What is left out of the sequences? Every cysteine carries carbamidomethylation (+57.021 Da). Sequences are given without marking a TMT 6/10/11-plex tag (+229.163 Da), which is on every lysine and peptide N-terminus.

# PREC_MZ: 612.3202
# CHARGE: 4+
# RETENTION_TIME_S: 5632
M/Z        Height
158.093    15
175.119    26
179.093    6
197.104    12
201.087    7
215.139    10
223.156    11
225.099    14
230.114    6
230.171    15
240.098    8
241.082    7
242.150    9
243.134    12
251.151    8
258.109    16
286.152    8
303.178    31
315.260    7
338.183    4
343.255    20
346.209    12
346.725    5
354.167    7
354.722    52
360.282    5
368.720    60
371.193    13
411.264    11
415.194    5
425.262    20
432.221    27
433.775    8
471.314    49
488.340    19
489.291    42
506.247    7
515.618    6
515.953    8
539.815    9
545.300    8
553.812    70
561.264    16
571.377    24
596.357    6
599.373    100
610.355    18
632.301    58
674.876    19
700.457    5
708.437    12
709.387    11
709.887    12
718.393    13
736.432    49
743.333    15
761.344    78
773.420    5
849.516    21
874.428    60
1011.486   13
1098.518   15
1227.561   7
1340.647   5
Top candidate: LQQHIQELESHLEAEEGAR
Assignment confidence: 99%
Alternative assignments: nothing close
Mods: only the fixed ones
Theoretical neutral mass: 2445.2451 Da
Share of listed intensity explained: 87%
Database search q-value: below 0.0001
From protein: Myosin-14 (Myh14, Q6URW6)
Residues: 969-987
Observed mass: 2445.252 Da
Stretches of unproven order: G17-A18
Annotation: 158.09: y1-NH3+; 175.12: y1+; 197.10: internal SH-CO; 201.09: internal EA; 215.14: internal EL-CO; 223.16: internal HI-CO; 225.10: internal SH; 230.11: internal QE-CO; 230.17: intact tag; 240.10: internal QE-H2O; 242.15: internal IQ; 243.13: internal EL; 251.15: internal HI; 258.11: internal QE; 286.15: y3-NH3+; 303.18: y3+; 315.26: a1+; 338.18: internal SHL; 343.26: b1+; 368.72: b4++; 371.19: internal IQE; 415.19: y4-NH3+; 425.26: b5++; 432.22: y4+; 471.31: b2+; 489.29: b6++; 506.25: y9++; 545.30: b7-NH3++; 553.81: b7++; 561.26: y5+; 571.38: a3+; 599.37: b3+; 610.36: b8++; 632.30: y6+; 674.88: b9++; 708.44: a4+; 709.39: b10-H2O++; 709.89: b10-H2O++ isotope; 718.39: b10++; 736.43: b4+; 743.33: y7-H2O+; 761.34: y7+; 849.52: b5+; 874.43: y8+; 1011.49: y9+; 1098.52: y10+; 1227.56: y11+; 1340.65: y12+

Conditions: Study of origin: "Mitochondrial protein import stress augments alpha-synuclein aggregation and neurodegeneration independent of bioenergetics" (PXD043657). The sample analysed here came from Mus musculus. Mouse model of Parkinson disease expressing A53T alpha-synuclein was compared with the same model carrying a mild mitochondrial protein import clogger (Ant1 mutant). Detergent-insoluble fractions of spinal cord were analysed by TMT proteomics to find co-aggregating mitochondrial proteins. Sample conditions: material: spinal cord, Triton X-100 insoluble fraction; extract: 0.5% Triton X-100 insoluble fraction. Digestion enzyme: trypsin. Instrument for these spectra: Orbitrap Fusion Lumos.